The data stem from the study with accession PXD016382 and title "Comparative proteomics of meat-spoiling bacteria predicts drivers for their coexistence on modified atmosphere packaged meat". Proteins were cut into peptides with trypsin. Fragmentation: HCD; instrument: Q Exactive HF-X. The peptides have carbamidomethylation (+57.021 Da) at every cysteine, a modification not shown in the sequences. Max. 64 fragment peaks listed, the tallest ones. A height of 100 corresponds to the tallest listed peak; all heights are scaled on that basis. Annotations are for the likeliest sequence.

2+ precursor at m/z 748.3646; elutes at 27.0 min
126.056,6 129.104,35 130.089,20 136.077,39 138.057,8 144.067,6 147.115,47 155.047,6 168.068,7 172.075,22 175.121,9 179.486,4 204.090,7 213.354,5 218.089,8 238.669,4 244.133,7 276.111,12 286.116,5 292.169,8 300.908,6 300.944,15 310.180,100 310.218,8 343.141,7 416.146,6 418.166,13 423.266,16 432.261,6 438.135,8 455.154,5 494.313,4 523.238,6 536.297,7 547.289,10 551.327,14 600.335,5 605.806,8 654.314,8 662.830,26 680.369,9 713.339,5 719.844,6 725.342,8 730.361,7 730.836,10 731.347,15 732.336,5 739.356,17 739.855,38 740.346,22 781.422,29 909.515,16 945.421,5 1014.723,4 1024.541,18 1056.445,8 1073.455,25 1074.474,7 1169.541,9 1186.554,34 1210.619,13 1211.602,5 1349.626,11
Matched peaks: 147.12 is y1; 310.18 is y2; 423.27 is y3; 494.31 is y4; 551.33 is y5; 680.37 is y6; 781.42 is y7; 909.52 is y8; 1024.54 is y9; 1210.62 is y11; 605.81 is y11++; 662.83 is y12++; 719.84 is y13++; 172.08 is b2; 286.12 is b3; 343.14 is b4; 1073.46 is b11; 1186.55 is b12; 1349.63 is b13; 129.10 is y1-H2O; 130.09 is y1-NH3; 292.17 is y2-H2O; 654.31 is y12-NH3++; 155.05 is b2-NH3; 455.15 is b5-NH3; 1056.45 is b11-NH3; 1169.54 is b12-NH3; 739.36 is parent-H2O++; 739.86 is parent-NH3++; 244.13 is int(DK); 416.15 is int(NGED); 136.08 is immonium Y
Hits: {"GNNGEDKTEGAIYK": "high, 99%"}
Calculated mass: 1494.6951 Da | Mass error: +13.1 ppm | Share of listed intensity explained: 71% | Backbone bonds with an ion: 13 of 13 | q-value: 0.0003 | Protein: Lipid II isoglutaminyl synthase (glutamine-hydrolyzing) subunit GatD (gatD, A0AAW9JP94) | Position in protein: 172-185 | Taxon: Carnobacterium maltaromaticum